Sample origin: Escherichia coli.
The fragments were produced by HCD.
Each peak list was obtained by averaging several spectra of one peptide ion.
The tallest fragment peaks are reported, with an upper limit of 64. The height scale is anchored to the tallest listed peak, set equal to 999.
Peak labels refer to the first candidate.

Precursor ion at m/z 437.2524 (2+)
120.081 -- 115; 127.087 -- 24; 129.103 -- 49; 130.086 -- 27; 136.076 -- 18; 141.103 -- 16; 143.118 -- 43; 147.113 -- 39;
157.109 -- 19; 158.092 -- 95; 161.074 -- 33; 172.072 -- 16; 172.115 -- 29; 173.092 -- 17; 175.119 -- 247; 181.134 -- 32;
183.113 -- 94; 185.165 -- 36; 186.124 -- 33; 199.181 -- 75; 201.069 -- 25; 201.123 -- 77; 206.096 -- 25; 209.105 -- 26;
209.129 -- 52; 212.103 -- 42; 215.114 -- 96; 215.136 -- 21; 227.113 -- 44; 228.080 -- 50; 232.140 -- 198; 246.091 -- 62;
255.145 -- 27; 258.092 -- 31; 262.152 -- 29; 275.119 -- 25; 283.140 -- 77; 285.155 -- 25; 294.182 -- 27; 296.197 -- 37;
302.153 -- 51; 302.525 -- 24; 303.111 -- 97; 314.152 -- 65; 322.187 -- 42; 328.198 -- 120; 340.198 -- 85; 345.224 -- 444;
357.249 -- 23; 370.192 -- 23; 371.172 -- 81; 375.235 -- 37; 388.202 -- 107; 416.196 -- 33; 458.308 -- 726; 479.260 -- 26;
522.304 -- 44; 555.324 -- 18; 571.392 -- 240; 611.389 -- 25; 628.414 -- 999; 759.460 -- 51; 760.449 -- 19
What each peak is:
| m/z | ion |
|---|---|
| 175.119 | y1 +R |
| 232.140 | y2 +G |
| 345.224 | y3 +L |
| 458.308 | y4 +I |
| 571.392 | y5 +L |
| 628.414 | y6 +G |
| 759.460 | y7 +M |
| 246.091 | b3 +GGM |
| 303.111 | b4 +G |
| 416.196 | b5 +L |
| 157.109 | y1-H2O |
| 158.092 | y1-NH3 |
| 215.114 | y2-NH3 |
| 328.198 | y3-NH3 |
| 611.389 | y6-NH3 |
| 228.080 | b3-H2O |
| 275.119 | a4 |
| 388.202 | a5 |
| 302.153 | internal-MGL |
Ranking:
- GGMGLILGR (confidence 99%)
Mods: none | Share of listed intensity explained: 68% | From protein: Fructose-bisphosphate aldolase class 1 (fbaB, P0A991) | Taxon: Escherichia coli | Stretches of unproven order: none